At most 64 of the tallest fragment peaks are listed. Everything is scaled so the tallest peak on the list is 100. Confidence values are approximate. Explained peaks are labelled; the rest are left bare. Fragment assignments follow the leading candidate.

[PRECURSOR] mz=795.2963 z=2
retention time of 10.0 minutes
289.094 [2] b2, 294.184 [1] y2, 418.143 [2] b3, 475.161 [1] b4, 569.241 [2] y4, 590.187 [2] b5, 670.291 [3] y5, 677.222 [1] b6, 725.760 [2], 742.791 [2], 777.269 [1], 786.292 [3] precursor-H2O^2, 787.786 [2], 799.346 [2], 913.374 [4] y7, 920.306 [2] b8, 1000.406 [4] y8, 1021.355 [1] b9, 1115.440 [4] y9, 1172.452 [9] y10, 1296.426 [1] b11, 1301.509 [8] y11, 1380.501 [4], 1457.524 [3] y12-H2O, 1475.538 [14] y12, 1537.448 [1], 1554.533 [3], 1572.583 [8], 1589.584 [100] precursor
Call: NC[Propionamide]EGDSDQTC[Carbamidomethyl]DFK 90%
Modifications: propionamide on C2 and carbamidomethylation on C10; Precursor mass error: +0.7 ppm; Bonds covered: 9 of 12; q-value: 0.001

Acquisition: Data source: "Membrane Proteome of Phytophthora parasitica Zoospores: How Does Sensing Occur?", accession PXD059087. Taxonomy: Phytophthora nicotianae. Recorded for this sample: material: zoospore cell body membrane fraction; time: zoospore stage; medium: V8 liquid medium, then 2% water agar for 7 days, zoospores released in water; extract: membrane-enriched (Mem-PER), SDS-PAGE gel band in-gel tryptic digest. Protein digestion was performed with trypsin. The instrument was timsTOF Pro.